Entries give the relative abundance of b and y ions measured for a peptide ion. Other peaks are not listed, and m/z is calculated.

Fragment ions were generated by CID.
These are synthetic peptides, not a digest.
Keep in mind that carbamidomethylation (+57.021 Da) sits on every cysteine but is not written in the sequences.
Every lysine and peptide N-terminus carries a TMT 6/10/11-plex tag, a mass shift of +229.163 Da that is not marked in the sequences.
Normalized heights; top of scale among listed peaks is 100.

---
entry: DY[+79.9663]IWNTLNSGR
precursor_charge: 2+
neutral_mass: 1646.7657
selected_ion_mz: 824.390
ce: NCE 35
mz: [232.14, 273.65, 319.17, 345.20, 381.20, 433.22, 474.24, 530.78, 546.30, 588.23, 647.35, 652.30, 701.31, 761.39, 887.39, 947.47, 1001.43, 1060.55, 1102.48, 1215.56, 1303.58, 1329.61, 1473.66]
i: [1, 16, 11, 52, 6, 51, 53, 9, 61, 52, 60, 11, 64, 100, 44, 69, 70, 48, 19, 15, 47, 27, 33]
label: ["y(2)", "y(5)++", "y(3)", "b(1)", "y(7)++", "y(4)", "y(8)++", "y(9)++", "y(5)", "b(2)", "y(6)", "y(10)++", "b(3)", "y(7)", "b(4)", "y(8)", "b(5)", "y(9)", "b(6)", "b(7)", "y(10)", "b(8)", "b(10)"]

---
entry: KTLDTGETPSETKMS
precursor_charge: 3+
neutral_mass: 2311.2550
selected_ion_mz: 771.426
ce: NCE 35
mz: [294.22, 344.74, 401.28, 458.80, 504.77, 509.32, 537.83, 555.29, 587.43, 594.35, 602.35, 619.81, 648.32, 652.88, 688.48, 695.40, 698.85, 701.40, 744.92, 756.36, 801.56, 809.44, 824.44, 859.96, 911.47, 916.59, 1008.52, 1017.63, 1074.66, 1109.57, 1203.70, 1238.61, 1295.64, 1304.75, 1396.68, 1511.71]
i: [4, 3, 5, 80, 16, 8, 16, 7, 6, 11, 52, 2, 1, 100, 8, 19, 2, 6, 14, 1, 2, 13, 9, 6, 13, 10, 75, 3, 2, 13, 10, 3, 4, 14, 20, 2]
label: ["b(1)++", "b(2)++", "b(3)++", "b(4)++", "y(7)++", "b(5)++", "b(6)++", "y(8)++", "b(1)", "y(3)", "b(7)++", "y(9)++", "y(10)++", "b(8)++", "b(2)", "y(4)", "y(11)++", "b(9)++", "b(10)++", "y(12)++", "b(3)", "b(11)++", "y(5)", "b(12)++", "y(6)", "b(4)", "y(7)", "b(5)", "b(6)", "y(8)", "b(7)", "y(9)", "y(10)", "b(8)", "y(11)", "y(12)"]